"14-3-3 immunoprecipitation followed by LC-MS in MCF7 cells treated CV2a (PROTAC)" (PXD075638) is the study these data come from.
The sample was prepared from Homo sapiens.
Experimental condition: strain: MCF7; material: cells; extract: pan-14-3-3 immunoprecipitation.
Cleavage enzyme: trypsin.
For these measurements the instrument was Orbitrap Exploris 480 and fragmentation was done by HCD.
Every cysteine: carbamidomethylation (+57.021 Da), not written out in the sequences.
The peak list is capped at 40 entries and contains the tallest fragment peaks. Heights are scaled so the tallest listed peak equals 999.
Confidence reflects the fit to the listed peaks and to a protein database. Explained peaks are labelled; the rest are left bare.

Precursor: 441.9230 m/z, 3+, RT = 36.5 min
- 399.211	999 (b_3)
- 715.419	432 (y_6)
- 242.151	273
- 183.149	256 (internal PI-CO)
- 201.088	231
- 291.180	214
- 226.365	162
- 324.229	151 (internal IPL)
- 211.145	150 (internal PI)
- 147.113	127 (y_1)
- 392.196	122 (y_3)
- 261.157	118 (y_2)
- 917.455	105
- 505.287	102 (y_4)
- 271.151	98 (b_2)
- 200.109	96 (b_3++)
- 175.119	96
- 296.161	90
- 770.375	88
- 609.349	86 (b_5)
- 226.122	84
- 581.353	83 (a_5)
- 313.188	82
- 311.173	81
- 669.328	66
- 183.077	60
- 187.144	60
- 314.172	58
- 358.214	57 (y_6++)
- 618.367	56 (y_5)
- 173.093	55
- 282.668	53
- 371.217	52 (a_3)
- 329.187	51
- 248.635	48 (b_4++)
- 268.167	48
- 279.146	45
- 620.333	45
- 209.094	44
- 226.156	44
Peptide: NRQPIPLLMNK
Estimated confidence: almost certain
Lower-ranked matches: none in contention
Modifications: none
Calculated monoisotopic mass: 1322.7493 Da
Error: -1.6 ppm
Explained intensity: 59%
Cleavages seen: 9 of 10
Neutral mass: 1322.747 Da
Stretches of unproven order: N1-R2